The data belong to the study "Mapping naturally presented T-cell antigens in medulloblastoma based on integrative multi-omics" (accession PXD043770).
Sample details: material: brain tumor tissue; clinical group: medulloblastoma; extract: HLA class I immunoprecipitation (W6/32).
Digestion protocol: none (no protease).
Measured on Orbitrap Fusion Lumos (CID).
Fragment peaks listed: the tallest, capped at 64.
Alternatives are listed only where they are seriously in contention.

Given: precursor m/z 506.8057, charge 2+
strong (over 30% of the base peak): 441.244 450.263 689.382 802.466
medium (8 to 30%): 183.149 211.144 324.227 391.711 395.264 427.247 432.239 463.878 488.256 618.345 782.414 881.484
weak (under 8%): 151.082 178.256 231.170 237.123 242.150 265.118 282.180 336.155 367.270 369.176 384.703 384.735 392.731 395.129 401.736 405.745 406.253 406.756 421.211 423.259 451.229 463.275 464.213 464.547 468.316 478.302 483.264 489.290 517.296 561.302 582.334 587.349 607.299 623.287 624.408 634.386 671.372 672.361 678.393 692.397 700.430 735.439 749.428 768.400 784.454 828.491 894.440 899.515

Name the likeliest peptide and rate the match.
#1 LPIATKEQL (near certain, 99%)

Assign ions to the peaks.
183.149: a2
211.144: b2
242.150: y2-H2O
282.180: internal PIA
324.227: b3
367.270: a4
392.731: y7-H2O²⁺
395.264: b4
401.736: y7²⁺
450.263: y8²⁺
478.302: b5-H2O
517.296: y4
618.345: y5
624.408: b6
671.372: y6-H2O
672.361: y6-NH3
689.382: y6
735.439: b7-H2O
784.454: y7-H2O
802.466: y7
899.515: y8

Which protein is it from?
RING finger protein 145 (RNF145, Q96MT1), residues 522 to 530.